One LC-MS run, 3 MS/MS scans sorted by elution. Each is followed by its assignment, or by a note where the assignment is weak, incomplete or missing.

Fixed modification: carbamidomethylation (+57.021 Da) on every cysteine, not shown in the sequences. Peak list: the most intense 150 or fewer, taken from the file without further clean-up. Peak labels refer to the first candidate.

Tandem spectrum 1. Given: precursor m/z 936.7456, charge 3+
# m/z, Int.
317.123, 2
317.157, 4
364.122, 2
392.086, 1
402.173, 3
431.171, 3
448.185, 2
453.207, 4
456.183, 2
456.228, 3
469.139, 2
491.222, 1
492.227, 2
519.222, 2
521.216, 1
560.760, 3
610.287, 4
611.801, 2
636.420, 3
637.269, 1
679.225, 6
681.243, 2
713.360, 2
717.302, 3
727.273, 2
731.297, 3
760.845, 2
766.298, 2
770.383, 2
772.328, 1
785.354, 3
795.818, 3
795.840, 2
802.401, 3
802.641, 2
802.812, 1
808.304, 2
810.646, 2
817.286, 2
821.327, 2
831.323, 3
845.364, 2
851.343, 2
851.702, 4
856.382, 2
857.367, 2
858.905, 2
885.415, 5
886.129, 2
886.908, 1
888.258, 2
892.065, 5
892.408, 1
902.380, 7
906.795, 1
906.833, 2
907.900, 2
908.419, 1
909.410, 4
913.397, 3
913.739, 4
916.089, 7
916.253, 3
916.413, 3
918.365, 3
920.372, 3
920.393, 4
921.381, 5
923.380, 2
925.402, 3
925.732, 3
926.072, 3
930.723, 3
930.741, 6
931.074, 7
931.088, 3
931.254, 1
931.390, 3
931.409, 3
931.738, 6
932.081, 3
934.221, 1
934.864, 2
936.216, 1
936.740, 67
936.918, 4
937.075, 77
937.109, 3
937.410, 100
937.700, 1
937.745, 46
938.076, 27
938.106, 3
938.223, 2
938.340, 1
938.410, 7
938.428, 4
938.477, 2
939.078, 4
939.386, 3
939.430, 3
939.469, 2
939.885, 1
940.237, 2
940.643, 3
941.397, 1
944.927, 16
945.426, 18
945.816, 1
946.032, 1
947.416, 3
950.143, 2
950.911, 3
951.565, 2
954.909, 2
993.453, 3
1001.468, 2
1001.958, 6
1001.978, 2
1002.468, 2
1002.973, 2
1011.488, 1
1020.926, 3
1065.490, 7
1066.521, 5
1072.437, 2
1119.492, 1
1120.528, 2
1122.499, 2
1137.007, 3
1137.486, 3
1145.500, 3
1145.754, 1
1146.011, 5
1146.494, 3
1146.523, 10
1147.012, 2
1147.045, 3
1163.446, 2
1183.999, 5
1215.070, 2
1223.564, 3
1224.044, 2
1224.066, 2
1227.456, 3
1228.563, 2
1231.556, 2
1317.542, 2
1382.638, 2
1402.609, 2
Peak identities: y17^2+ isotope at 945.426 | y17^2+ at 944.927 | b9-H2O at 902.380 | prec-H2O^3+ isotope at 931.074 | y19^2+ at 1065.490 | prec-H2O^3+ at 930.741 | y20^2+ isotope at 1146.011 | y8 at 885.415 | b9 at 920.393 | prec-NH3^3+ at 931.088 | y22^2+ at 1223.564 | y20^2+ at 1145.500 | y20-NH3^2+ at 1137.007 | b15^2+ at 795.840 | y18^2+ isotope at 1001.978 | y7 at 770.383 | y22-NH3^2+ at 1215.070 | y18^2+ at 1001.468 | b25^2+ at 1317.542 | y22^2+ isotope at 1224.066 | b6 at 519.222 | b16^2+ at 845.364 | y6 at 713.360 | y15-H2O^2+ at 858.905 | a6 at 491.222 | y10 at 1119.492
Peptide: ASGM(ox)GVCQLPGESHYVSFDGSNHSIR
Assignment confidence: 90%
Calculated monoisotopic mass: 2807.2392 Da
Mass error: -8.6 ppm

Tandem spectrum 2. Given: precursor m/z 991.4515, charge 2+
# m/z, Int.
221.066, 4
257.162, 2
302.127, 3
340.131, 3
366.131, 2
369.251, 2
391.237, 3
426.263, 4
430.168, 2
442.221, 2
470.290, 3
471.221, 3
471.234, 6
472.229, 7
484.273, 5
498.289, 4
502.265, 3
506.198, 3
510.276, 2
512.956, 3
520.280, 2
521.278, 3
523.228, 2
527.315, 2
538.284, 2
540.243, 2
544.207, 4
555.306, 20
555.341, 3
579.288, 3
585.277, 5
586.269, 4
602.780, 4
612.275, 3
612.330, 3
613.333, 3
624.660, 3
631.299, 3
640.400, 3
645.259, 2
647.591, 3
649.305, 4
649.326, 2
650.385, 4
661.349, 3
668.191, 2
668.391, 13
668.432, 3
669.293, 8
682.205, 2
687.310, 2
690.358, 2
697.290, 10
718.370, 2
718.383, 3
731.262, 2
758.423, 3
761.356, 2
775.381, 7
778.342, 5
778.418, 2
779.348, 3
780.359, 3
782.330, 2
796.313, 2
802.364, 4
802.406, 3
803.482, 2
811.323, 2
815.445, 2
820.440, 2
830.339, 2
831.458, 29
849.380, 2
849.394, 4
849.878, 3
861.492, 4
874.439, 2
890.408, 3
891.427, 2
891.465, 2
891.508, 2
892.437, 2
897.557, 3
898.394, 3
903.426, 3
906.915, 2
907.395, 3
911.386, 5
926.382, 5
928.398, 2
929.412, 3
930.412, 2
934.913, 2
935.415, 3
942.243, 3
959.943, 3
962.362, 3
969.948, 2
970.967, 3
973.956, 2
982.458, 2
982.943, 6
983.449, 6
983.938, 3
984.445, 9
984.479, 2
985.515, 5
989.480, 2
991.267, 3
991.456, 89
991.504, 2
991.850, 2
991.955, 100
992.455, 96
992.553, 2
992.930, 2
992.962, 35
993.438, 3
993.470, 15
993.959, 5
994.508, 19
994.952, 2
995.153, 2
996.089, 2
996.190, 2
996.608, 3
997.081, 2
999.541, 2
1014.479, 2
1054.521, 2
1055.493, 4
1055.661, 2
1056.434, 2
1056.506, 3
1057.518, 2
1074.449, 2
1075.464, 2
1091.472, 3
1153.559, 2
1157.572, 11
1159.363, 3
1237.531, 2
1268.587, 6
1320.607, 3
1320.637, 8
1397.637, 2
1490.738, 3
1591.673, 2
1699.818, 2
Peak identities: prec^2+ isotope at 991.955 | prec^2+ 2nd isotope at 992.455 | prec^2+ at 991.456 | prec^2+ 3rd isotope at 992.962 | b6-NH3 at 697.290 | prec-NH3^2+ isotope at 983.449 | prec-NH3^2+ at 982.943 | b4 at 471.234 | y10 at 1268.587 | b8-NH3 at 911.386 | b5 at 585.277 | y13^2+ at 849.394 | y4-H2O at 502.265 | y15^2+ isotope at 935.415 | y3 at 391.237 | b9 at 1091.472 | y5-H2O at 631.299 | y15^2+ at 934.913 | prec-H2O^2+ at 982.458 | y5 at 649.326 | b7-H2O at 811.323 | y7-NH3 at 874.439 | y11 at 1397.637 | y8 at 1054.521 | b9-NH3 at 1074.449 | y9 at 1153.559 | b8 at 928.398 | y4 at 520.280 | y7 at 891.465 | b13 at 1591.673 | a3 at 257.162
Peptide: IGNWNEDVYLEEELMK
Assignment confidence: 99%
Calculated monoisotopic mass: 1980.9139 Da
Mass error: -12.8 ppm

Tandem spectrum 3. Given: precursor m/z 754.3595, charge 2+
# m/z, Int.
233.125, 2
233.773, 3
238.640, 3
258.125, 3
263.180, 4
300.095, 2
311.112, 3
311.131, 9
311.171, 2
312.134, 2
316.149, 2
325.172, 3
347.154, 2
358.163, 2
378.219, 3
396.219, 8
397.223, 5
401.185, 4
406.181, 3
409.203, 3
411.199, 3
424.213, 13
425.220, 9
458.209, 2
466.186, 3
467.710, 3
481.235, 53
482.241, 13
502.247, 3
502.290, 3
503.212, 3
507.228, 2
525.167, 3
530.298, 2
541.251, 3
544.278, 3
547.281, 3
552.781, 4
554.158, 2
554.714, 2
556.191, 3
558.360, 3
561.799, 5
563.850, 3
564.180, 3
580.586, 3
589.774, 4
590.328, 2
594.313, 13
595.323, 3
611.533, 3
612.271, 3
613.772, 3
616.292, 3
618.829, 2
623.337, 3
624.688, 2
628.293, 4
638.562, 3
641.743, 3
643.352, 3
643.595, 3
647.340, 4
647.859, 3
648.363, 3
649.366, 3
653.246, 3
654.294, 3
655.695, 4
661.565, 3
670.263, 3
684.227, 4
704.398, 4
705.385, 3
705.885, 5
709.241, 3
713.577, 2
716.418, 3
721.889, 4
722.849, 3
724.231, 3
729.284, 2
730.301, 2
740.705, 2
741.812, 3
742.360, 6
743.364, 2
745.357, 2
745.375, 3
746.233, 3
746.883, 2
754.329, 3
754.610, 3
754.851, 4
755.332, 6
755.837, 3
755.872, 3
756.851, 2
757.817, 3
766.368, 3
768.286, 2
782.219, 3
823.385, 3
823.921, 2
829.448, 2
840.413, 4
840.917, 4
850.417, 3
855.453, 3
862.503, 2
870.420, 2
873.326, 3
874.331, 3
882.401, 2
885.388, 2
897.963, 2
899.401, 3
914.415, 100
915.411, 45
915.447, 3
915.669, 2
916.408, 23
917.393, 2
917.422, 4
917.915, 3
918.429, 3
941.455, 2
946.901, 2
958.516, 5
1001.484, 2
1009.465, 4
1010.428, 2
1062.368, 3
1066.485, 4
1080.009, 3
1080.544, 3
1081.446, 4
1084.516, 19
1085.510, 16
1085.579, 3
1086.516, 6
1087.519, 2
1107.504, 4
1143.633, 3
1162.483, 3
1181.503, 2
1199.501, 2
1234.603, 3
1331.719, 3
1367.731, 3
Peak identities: y7 at 914.415 | b6 at 481.235 | y7 isotope at 915.411 | y7 2nd isotope at 916.408 | y9 at 1084.516 | y9 isotope at 1085.510 | b5 at 424.213 | b7 at 594.313 | b6 isotope at 482.241 | b4 at 311.131 | a5 at 396.219 | y9 2nd isotope at 1086.516 | b7 isotope at 595.323 | y3 at 406.181 | y5 at 654.294 | b4 isotope at 312.134 | prec-H2O^2+ at 745.357 | b10 at 1001.484 | y9 3rd isotope at 1087.519 | y4 at 507.228
Peptide: (pyro)-QGAAIGIPYFTACR
Assignment confidence: 75%
Other candidates: (pyro)-QGAALGIPYFTACR (prob. 15%)

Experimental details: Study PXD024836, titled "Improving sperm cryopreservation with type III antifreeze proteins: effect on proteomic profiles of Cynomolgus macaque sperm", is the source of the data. Washed sperm were sonicated in lysis buffer, and protein was quantified by BCA and digested with trypsin. Peptides were separated on a 25 cm C18 column with a nanoElute UHPLC and analysed label-free on a timsTOF Pro in PASEF mode. The sample: organism: Macaca fascicularis; material: sperm. Protease used: trypsin. Data were collected on timsTOF Pro.